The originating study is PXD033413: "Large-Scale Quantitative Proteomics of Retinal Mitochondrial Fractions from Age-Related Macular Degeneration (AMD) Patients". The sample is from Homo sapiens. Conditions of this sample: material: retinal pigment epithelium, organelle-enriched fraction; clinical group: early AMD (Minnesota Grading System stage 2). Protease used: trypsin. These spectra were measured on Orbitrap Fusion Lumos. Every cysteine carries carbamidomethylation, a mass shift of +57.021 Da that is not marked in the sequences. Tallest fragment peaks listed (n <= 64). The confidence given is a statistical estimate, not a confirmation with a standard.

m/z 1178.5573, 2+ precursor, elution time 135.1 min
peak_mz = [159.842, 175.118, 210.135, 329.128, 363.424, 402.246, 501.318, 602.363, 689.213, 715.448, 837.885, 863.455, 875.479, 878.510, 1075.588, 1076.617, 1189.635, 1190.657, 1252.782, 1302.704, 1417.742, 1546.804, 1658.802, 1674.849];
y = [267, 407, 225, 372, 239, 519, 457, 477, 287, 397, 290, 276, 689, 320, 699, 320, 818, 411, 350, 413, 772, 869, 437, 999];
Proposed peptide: MGFCSVQEDINSLCLTVVQR (99%)
Modified residues: only the fixed ones; Molecular formula: C98H162N28O33S3; Share of listed intensity explained: 66%; Cleavages seen: 12 of 19; Precursor neutral mass: 2355.100 Da; Order not fixed by the main ion series: M1-V6, S12-L13, V18-Q19
Assignments: y1 175.118, y3 402.246, y4 501.318, y5 602.363, y6 715.448, y7 875.479, y9 1075.588, y10 1189.635, y11 1302.704, y12 1417.742, y13 1546.804, y14 1674.849